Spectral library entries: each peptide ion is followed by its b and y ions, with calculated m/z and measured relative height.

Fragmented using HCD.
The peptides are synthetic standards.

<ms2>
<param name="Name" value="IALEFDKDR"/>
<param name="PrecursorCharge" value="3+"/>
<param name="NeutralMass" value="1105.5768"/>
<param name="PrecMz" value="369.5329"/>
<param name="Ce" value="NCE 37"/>
<mz_values>175.119 185.128 209.624 267.138 290.146 340.672 405.193 418.241 461.735 533.268 680.336 809.379 922.463</mz_values>
<intensity_values>98 45 2 4 22 10 4 100 3 50 66 54 3</intensity_values>
<annotation>"y1" "b2" "y3++" "y4++" "y2" "y5++" "y6++" "y3" "y7++" "y4" "y5" "y6" "y7"</annotation>
</ms2>

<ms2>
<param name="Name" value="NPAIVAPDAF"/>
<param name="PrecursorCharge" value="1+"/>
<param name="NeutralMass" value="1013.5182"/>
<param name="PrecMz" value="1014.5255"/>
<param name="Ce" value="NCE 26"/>
<mz_values>212.103 283.140 396.224 449.203 495.293 520.240 566.330 619.309 663.382 732.393 778.409 849.446 900.483</mz_values>
<intensity_values>19 34 64 40 81 32 100 9 2 4 2 10 5</intensity_values>
<annotation>"b2" "b3" "b4" "y4" "b5" "y5" "b6" "y6" "b7" "y7" "b8" "b9" "y9"</annotation>
</ms2>

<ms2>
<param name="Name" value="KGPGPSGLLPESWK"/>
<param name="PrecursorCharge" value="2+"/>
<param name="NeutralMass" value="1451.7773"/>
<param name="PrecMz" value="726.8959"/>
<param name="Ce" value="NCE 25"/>
<mz_values>147.113 186.124 333.192 340.198 420.224 452.766 517.287 524.283 549.267 557.301 560.803 585.811 634.338 646.320 653.843 662.848 694.388 759.404 807.472 872.488 904.525 929.509 1016.541 1033.568 1113.594 1120.600 1170.615 1267.668 1306.679 1324.690</mz_values>
<intensity_values>31 4 32 4 43 2 3 4 3 12 6 5 90 74 11 100 12 14 75 3 2 6 4 34 13 32 8 5 27 17</intensity_values>
<annotation>"y1" "b2" "y2" "b4" "y3" "b10++" "b11++" "b6" "y4" "y10++" "b12++" "y11++" "y12++" "y5" "b13++" "y13++" "b8" "y6" "b9" "y7" "b10" "y8" "y9" "b11" "y10" "b12" "y11" "y12" "b13" "y13"</annotation>
</ms2>

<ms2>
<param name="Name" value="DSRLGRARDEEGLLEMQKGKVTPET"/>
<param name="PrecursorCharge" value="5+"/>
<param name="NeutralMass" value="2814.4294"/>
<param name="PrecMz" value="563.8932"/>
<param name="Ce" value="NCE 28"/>
<mz_values>120.066 343.191 346.161 485.915 514.273 523.609 559.797 566.624 610.304 652.990 731.393 849.432 859.488</mz_values>
<intensity_values>35 5 20 10 15 15 10 100 35 25 15 10 5</intensity_values>
<annotation>"y1" "b6++" "y3" "b13+++" "b9++" "b14+++" "y10++" "b15+++" "b16+++" "b17+++" "y7" "b15++" "y8"</annotation>
</ms2>